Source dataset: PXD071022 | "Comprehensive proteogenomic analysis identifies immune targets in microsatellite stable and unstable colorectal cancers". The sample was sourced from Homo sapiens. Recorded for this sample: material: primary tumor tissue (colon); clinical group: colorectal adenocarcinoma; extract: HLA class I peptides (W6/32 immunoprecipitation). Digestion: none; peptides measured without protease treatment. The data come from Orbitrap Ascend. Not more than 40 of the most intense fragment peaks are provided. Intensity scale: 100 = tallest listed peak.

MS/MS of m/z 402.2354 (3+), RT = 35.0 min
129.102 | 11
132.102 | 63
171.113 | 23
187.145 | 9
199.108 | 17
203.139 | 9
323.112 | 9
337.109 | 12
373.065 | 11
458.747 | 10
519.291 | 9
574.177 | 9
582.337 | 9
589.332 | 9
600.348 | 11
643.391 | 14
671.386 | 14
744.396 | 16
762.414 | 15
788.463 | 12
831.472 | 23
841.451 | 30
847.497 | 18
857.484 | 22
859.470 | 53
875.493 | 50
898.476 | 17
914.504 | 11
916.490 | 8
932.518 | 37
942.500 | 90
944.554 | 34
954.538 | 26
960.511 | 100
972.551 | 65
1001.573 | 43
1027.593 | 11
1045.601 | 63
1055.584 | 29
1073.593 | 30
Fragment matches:
132.102	y1
199.108	b2
671.386	b6
859.470	b8
960.511	b9
1073.593	b10
841.451	b8-H2O
942.500	b9-H2O
1055.584	b10-H2O
171.113	a2
643.391	a6
831.472	a8
932.518	a9
1045.601	a10
Possible identities:
1) TPSKTRTSTLL [99%]
PTMs: none | Explained intensity: 56% | Bonds covered: 5 of 10 | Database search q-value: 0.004 | Protein match: Mucin-5B (MUC5B, Q9HC84) | Species: Homo sapiens